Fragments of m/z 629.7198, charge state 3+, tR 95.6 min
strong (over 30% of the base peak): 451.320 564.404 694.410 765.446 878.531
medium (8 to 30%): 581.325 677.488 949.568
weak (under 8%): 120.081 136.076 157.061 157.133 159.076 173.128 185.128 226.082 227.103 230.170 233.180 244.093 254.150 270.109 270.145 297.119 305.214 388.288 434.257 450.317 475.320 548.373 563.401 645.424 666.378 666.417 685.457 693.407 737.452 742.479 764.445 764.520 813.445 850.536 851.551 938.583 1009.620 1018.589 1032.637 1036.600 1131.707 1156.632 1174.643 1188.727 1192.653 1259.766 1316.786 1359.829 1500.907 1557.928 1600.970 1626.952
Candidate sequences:
  [+304.2071]-EFLALASSSLLK[+304.2071], 99%
PTMs: a TMTpro tag on the N-terminus and a TMTpro tag on K12; Backbone bonds with an ion: 11 of 11; Precursor neutral mass: 1886.138 Da; Residues whose order the peaks leave open: none
Fragment ions:
451.320	y1
564.404	y2
677.488	y3
764.520	y4
851.551	y5
938.583	y6
1009.620	y7
434.257	b1
581.325	b2
694.410	b3
765.446	b4
878.531	b5
949.568	b6
1036.600	b7
1018.589	b7-H2O
1192.653	b9-H2O
666.417	a3
737.452	a4
850.536	a5
157.133	internal-LA-CO
159.076	internal-AS
185.128	internal-LA
120.081	F immonium
305.214	whole tag

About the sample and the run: Sample from Rattus norvegicus. Sample details: material: hippocampus; time: young adult (8 weeks old at start); tmt mix: ethanol gavage and water gavage rats; fraction: 23. Proteolysis was carried out with trypsin. Measurements were performed with Q Exactive HF as the instrument.